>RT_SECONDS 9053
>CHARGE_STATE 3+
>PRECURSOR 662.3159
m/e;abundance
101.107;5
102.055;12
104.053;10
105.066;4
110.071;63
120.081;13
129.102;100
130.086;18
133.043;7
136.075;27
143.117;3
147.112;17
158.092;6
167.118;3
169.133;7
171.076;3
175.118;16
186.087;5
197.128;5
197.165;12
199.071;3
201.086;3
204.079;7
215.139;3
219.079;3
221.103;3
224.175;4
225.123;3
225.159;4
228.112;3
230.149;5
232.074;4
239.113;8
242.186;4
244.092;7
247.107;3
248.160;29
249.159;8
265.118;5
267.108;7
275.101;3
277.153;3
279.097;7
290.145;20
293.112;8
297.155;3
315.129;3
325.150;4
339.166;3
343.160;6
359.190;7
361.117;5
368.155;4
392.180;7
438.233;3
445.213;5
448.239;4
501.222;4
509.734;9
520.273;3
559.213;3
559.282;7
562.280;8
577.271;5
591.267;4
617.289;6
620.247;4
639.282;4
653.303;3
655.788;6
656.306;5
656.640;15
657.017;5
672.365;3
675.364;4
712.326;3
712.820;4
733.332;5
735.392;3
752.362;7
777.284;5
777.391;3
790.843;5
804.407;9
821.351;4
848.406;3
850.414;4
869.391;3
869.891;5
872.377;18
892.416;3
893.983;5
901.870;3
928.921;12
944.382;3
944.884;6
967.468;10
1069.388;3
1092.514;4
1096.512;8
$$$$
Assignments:
y1 +K: 147.112
y2 +T: 248.160
y4 +AE: 448.239
y5 +N: 562.280
y6 +I: 675.364
y7 +E: 804.407
y8 +Y: 967.468
y9 +E: 1096.512
y10(2+) +H: 617.289
y12(2+) +MT: 733.332
y13(2+) +D: 790.843
y14(2+) +Y: 872.377
y15(2+) +L: 928.921
b2 +KL: 242.186
b4 +YD: 520.273
b6 +MT: 752.362
b7(2+) +H: 445.213
b8(2+) +E: 509.734
b9(2+) +Y: 591.267
b10(2+) +E: 655.788
b11(2+) +I: 712.326
b14(2+) +NAE: 869.391
y1-H2O: 129.102
y1-NH3: 130.086
y2-H2O: 230.149
y3-H2O: 359.190
b2-H2O: 224.175
b2-NH3: 225.159
b8-NH3(2+): 501.222
a1: 101.107
precursor-H2O(3+): 656.306
precursor-NH3(3+): 656.640
internal NA-CO: 158.092
internal NA: 186.087
internal AE: 201.086
internal TH-H2O: 221.103
internal TH: 239.113
internal LY-CO: 249.159
internal EY-CO: 265.118
internal HE: 267.108
internal EY-H2O: 275.101
internal LY: 277.153
internal YD: 279.097
internal EY: 293.112
internal NAE: 315.129
internal THE: 368.155
internal LYD: 392.180
internal HEYE: 559.213
immonium E: 102.055
immonium M: 104.053
immonium H: 110.071
immonium Y: 136.075
b14(2+) 13C: 869.891
Matches:
1. KLYDMTHEYEINAETK (99%)
Calculated mass: 1983.9248 Da | Precursor error: +0.5 ppm | From protein: Major antigen, putative (Bma-lfi-1.1, A0A4E9FCT2) | Location: 378-393 | Taxon: Brugia malayi | Precursor neutral mass: 1983.926 Da

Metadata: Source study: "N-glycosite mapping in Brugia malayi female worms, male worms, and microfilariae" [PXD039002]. Derived from Brugia malayi. The proteins underwent trypsin digestion. Data were collected on Q Exactive.